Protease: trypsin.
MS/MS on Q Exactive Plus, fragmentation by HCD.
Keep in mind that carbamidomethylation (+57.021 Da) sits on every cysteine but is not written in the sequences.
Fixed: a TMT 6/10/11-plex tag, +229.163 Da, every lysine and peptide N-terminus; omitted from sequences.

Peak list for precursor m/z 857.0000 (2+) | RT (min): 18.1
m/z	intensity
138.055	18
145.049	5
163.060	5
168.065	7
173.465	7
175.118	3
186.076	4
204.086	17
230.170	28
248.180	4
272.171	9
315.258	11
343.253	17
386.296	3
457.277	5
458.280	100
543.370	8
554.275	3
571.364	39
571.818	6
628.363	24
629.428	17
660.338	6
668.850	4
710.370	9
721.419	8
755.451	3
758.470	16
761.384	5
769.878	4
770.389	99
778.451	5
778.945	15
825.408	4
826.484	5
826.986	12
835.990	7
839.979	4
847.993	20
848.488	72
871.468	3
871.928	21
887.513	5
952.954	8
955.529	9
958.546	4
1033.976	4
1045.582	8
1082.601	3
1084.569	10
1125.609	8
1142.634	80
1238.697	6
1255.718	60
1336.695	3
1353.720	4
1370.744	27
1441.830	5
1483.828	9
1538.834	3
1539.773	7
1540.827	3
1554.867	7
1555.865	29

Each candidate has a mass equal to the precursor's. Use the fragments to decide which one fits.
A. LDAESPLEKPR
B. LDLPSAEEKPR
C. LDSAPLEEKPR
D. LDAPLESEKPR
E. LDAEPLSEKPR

B

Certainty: secure, 99%
Annotation: {"y1": 175.118, "y2": 272.171, "y3": 629.428, "y4": 758.470, "y5": 887.513, "y6": 958.546, "y7": 1045.582, "y8": 1142.634, "y8(2+)": 571.818, "y9": 1255.718, "y9(2+)": 628.363, "y10": 1370.744, "b1": 343.253, "b2": 458.280, "b3": 571.364, "b5": 755.451, "b6": 826.484, "b7": 955.529, "b8": 1084.569, "b9": 1441.830, "b9(2+)": 721.419, "y8-17": 1125.609, "y9-17": 1238.697, "y10-17": 1353.720, "a1": 315.258, "a3": 543.370, "prec-18(2+)": 847.993, "prec-17(2+)": 848.488, "internal PSAEEK": 871.468, "tag ion": 230.170}